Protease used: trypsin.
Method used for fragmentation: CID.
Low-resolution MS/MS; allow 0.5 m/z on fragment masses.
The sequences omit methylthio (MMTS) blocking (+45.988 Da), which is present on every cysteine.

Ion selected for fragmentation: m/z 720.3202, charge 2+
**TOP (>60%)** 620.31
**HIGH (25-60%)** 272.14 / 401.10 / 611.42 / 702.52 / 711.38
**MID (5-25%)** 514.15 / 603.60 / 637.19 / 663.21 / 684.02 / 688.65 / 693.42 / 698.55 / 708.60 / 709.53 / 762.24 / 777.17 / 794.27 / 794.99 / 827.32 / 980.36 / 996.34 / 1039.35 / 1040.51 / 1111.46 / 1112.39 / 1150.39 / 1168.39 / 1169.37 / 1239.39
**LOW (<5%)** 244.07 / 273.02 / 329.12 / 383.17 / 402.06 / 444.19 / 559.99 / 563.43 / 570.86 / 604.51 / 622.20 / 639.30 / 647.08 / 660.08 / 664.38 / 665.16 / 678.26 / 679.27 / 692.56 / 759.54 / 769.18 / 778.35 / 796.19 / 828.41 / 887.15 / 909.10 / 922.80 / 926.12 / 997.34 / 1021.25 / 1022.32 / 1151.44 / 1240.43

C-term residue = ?
R, arginine.

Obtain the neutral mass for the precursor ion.
1438.626 Da; that is (m/z − 1.00728) times 2.

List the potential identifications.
{"TVQDSM(+15.99)VCLEPR": "99%"}

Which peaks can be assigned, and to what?
| m/z | ion |
|---|---|
| 272.14 | y2 |
| 329.12 | b3 |
| 383.17 | y3-H2O |
| 401.10 | y3 |
| 402.06 | y3 isotope |
| 444.19 | b4 |
| 514.15 | b5-NH3 or y4 |
| 611.42 | y10-H2O++ |
| 620.31 | y10++ |
| 663.21 | y5 |
| 664.38 | y5 isotope |
| 678.26 | b6 |
| 711.38 | prec-H2O++ |
| 762.24 | y6 |
| 777.17 | b7 |
| 778.35 | b7 isotope |
| 926.12 | b8 |
| 996.34 | y8 |
| 997.34 | y8 isotope |
| 1021.25 | b9-H2O |
| 1022.32 | b9-NH3 |
| 1039.35 | b9 |
| 1040.51 | b9 isotope |
| 1111.46 | y9 |
| 1112.39 | y9 isotope |
| 1150.39 | b10-H2O |
| 1168.39 | b10 |
| 1169.37 | b10 isotope |
| 1239.39 | y10 |
| 1240.43 | y10 isotope |

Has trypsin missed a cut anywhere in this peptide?
None.